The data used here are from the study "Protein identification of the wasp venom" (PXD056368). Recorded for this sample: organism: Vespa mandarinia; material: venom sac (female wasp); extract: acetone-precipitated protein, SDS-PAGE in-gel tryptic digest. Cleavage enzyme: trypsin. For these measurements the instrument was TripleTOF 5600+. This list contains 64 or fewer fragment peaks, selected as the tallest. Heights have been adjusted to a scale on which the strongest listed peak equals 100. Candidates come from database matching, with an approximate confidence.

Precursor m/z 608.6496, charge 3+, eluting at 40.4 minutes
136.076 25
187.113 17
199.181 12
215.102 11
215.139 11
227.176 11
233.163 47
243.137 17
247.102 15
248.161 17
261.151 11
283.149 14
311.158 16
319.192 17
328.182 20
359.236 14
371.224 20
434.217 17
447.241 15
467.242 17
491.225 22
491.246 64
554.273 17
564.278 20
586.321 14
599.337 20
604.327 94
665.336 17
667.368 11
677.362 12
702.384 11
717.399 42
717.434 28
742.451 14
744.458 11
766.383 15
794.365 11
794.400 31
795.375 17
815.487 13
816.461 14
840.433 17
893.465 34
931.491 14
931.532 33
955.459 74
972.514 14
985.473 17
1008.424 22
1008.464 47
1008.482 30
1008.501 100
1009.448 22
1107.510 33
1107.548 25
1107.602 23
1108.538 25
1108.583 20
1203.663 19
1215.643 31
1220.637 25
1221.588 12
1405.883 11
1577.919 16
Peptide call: YFRPTEVDVLLGDATK (prob. 0.90)
Mods: none; Molecular formula: C83H130N20O26; Calculated mass: 1822.9465 Da; Precursor mass error: -10.7 ppm; Matched intensity: 30%; Measured neutral mass: 1822.927 Da
Fragment annotation: 248.161 [y(2)], 319.192 [y(3)], 434.217 [y(4)], 491.246 [y(5)], 604.327 [y(6)], 931.491 [y(9)], 467.242 [b(3)], 665.336 [b(5)], 893.465 [b(7)], 1008.482 [b(8)], 1107.548 [b(9)], 554.273 [b(9)^2], 1220.637 [b(10)], 667.368 [b(11)^2], 586.321 [y(6)-H2O], 283.149 [a(2)], 136.076 [immonium Y]